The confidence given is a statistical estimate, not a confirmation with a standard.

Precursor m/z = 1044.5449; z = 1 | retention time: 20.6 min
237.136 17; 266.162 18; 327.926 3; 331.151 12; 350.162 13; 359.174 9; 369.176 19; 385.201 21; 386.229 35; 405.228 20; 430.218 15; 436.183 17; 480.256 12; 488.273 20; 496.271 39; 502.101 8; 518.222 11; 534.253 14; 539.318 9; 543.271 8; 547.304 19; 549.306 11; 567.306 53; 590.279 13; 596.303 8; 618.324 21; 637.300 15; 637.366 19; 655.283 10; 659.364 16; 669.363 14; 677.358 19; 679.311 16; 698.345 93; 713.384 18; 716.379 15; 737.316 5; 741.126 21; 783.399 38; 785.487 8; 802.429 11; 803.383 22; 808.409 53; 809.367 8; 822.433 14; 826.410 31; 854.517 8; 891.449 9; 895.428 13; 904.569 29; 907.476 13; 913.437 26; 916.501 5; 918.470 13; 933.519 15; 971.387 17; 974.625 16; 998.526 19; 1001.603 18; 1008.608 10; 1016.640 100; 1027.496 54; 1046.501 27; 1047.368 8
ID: HVMKAMQSL
Estimated confidence: 0.99
Mods: none
Theoretical neutral mass: 1043.5256 Da
Error: +11.5 ppm
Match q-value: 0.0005
Fragment matches: 237.136 is b2 | 496.271 is b4 | 539.318 is a5 | 549.306 is b5-H2O | 567.306 is b5 | 659.364 is y6-H2O | 677.358 is y6 | 698.345 is b6 | 808.409 is y7 | 809.367 is b7-NH3 | 826.410 is b7 | 895.428 is b8-H2O | 907.476 is y8 | 913.437 is b8 | 1027.496 is p-NH3

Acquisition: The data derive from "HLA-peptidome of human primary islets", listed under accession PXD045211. The biological material was derived from Homo sapiens. Sample conditions: material: pancreatic islets; clinical group: non-diabetic donor; treatment: none (untreated); extract: HLA class I-bound peptides (W6/32 immunoprecipitation). No enzymatic digestion preceded the measurement of these peptides. Which instrument? timsTOF SCP.